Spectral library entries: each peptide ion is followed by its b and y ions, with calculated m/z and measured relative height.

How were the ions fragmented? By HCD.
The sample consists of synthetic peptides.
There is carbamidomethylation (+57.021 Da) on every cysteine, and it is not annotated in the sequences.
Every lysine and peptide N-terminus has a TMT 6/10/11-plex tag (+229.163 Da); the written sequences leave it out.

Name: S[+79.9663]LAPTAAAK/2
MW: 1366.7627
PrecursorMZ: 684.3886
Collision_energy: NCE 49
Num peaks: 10
376.276 999 y1
397.169 639 b1
447.313 699 y2
510.253 50 b2
518.350 460 y3
581.290 100 b3
589.387 390 y4
690.435 180 y5
787.488 450 y6
858.525 80 y7

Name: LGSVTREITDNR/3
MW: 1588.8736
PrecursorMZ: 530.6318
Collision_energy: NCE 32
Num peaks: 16
175.119 40 y1
289.162 559 y2
343.254 20 b1
422.266 30 b6^2
486.787 20 b7^2
487.308 30 b3
505.237 30 y4
543.329 20 b8^2
586.376 40 b4
593.853 30 b9^2
618.321 30 y5
624.321 20 y11^2
651.367 999 b10^2
687.424 10 b5
708.388 50 b11^2
747.363 30 y6

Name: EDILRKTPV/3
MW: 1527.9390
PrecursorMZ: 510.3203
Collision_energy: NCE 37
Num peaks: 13
215.139 669 y2
316.187 60 y3
359.213 110 b1
415.276 60 y5^2
428.758 100 b5^2
471.819 50 y6^2
474.240 999 b2
528.361 879 y7^2
585.874 110 y8^2
587.324 290 b3
673.445 60 y4
700.408 80 b4
856.509 20 b5

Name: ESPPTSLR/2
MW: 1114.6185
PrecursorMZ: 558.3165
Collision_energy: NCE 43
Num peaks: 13
175.119 909 y1
288.203 80 y2
335.698 20 y6^2
359.213 649 b1
375.235 90 y3
446.245 999 b2
476.283 40 y4
543.298 140 b3
573.336 130 y5
670.388 390 y6
741.398 200 b5
757.420 500 y7
828.430 230 b6

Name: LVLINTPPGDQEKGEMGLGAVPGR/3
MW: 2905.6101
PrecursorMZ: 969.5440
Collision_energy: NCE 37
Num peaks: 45
175.119 180 y1
232.140 20 y2
329.193 569 y3
343.254 799 b1
428.262 90 y4
442.323 949 b2
499.299 40 y5
555.407 999 b3
556.320 130 y6
668.491 529 b4
669.404 20 y7
700.898 180 y12^2
726.426 120 y8
765.419 40 y13^2
782.534 529 b5
829.448 509 y14^2
857.466 170 y9
883.581 370 b6
886.962 50 y15^2
915.472 60 y16^2
932.551 40 b13^2
963.999 170 y17^2
986.509 40 y10
1012.525 849 y18^2
1025.583 50 b15^2
1043.530 180 y11
1063.049 130 y19^2
1091.103 10 b16^2
1119.614 20 b17^2
1120.071 150 y20^2
1176.613 120 y21^2
1204.667 30 b19^2
1233.155 70 y22^2
1240.185 50 b20^2
1249.735 50 b10
1282.689 50 y23^2
1289.719 30 b21^2
1366.756 40 b23^2
1400.788 60 y12
1506.837 10 b12
1529.831 20 y13
1657.889 40 y14
1772.916 20 y15
1829.938 20 y16
1926.990 40 y17

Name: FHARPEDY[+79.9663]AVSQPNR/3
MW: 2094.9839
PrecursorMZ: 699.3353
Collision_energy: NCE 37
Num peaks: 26
175.119 529 y1
257.652 110 b2^2
289.162 30 y2
371.222 490 b4^2
377.239 240 b1
386.215 500 y3
419.748 30 b5^2
484.269 280 b6^2
514.298 310 b2
541.783 999 b7^2
585.335 120 b3
601.305 360 y5
663.297 190 b8^2
678.285 80 y11^2
698.816 480 b9^2
700.374 180 y6
741.436 100 b4
748.350 340 b10^2
771.411 180 y7
791.854 170 y13^2
855.896 180 b12^2
860.384 140 y14^2
961.443 140 b14^2
1014.440 300 y8
1129.467 150 y9
1355.563 210 y11

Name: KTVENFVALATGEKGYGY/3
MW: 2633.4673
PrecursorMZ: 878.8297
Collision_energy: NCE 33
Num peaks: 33
182.081 10 y1
239.103 30 y2
294.218 10 b1^2
344.742 10 b2^2
394.276 40 b3^2
458.797 90 b4^2
515.818 300 b5^2
552.282 20 y8^2
587.428 20 b1
587.801 10 y9^2
589.353 649 b6^2
638.887 679 b7^2
674.405 999 b8^2
730.948 350 b9^2
766.466 160 b10^2
787.544 10 b3
816.445 80 y5
816.990 40 b11^2
910.022 20 b13^2
916.587 20 b4
945.488 40 y6
1002.509 160 y7
1030.630 30 b5
1088.651 10 b14^2
1103.557 200 y8
1174.594 200 y9
1177.698 40 b6
1276.767 30 b7
1287.678 80 y10
1347.804 40 b8
1358.715 100 y11
1457.784 20 y12
1460.888 10 b9

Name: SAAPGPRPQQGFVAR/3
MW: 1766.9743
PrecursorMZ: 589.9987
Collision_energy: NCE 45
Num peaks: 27
175.119 849 y1
246.156 110 y2
317.202 260 b1
345.224 60 y3
388.239 599 b2
433.756 70 b7^2
451.746 40 y8^2
459.276 999 b3
492.293 50 y4
546.312 180 b9^2
549.314 190 y5
556.329 70 b4
578.323 20 y10^2
610.341 70 b10^2
613.351 350 b5
638.852 290 b11^2
655.360 80 y12^2
677.373 130 y6
690.878 40 y13^2
710.403 20 b6
712.386 130 b12^2
726.397 40 y14^2
761.920 20 b13^2
797.439 30 b14^2
805.432 130 y7
902.484 609 y8
1276.696 30 b11

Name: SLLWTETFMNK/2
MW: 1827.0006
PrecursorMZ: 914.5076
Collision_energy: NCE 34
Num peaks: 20
317.202 390 b1
376.276 300 y1
430.286 689 b2
490.319 300 y2
543.370 999 b3
621.359 270 y3
729.450 390 b4
768.428 240 y4
830.497 210 b5
869.475 350 y5
959.540 230 b6
998.518 260 y6
1060.588 180 b7
1099.566 529 y7
1207.656 130 b8
1285.645 559 y8
1338.697 110 b9
1398.729 220 y9
1452.740 70 b10
1511.813 70 y10

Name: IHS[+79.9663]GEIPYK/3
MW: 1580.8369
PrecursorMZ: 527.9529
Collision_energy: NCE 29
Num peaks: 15
318.700 849 y3^2
324.159 20 b3^2
343.254 10 b1
352.670 30 b4^2
375.242 80 y4^2
376.276 170 y1
417.191 999 b5^2
473.733 220 b6^2
480.313 40 b2
522.260 10 b7^2
539.339 180 y2
636.392 839 y3
749.476 30 y4
833.376 120 b5
946.460 80 b6

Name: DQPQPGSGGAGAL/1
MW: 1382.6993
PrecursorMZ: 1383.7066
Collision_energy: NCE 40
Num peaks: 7
203.139 10 y2
345.197 999 b1
473.256 609 b2
570.308 210 b3
686.347 60 y9
698.367 170 b4
852.441 10 b6

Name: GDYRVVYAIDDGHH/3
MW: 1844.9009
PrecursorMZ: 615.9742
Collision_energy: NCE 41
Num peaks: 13
156.077 999 y1
287.192 10 b1
361.195 30 b4^2
402.219 160 b2
460.264 20 b6^2
541.795 20 b7^2
565.282 20 b3
577.314 40 b8^2
633.856 20 b9^2
691.369 40 b10^2
748.883 70 b11^2
777.393 20 b12^2
1496.758 10 b11

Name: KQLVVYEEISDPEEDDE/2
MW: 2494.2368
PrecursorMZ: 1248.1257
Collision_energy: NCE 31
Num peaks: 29
263.087 20 y2
507.157 40 y4
587.428 50 b1
636.200 10 y5
715.487 40 b2
724.432 480 b8^2
733.252 709 y6
780.974 260 b9^2
824.490 110 b10^2
828.571 90 b3
848.279 90 y7
882.003 999 b11^2
927.639 200 b4
930.530 30 b12^2
935.311 60 y8
995.051 120 b13^2
1026.708 250 b5
1048.395 20 y9
1059.572 110 b14^2
1117.086 150 b15^2
1174.599 160 b16^2
1177.438 10 y10
1189.771 110 b6
1318.813 100 b7
1447.856 150 b8
1469.544 20 y12
1560.940 110 b9
1647.972 60 b10
1762.999 220 b11

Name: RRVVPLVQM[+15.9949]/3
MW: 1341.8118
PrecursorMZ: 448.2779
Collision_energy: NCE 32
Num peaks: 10
166.053 240 y1
294.112 30 y2
321.224 10 b3^2
370.758 40 b4^2
419.285 90 b5^2
475.827 999 b6^2
525.361 699 b7^2
589.390 350 b8^2
950.646 60 b6
1049.714 30 b7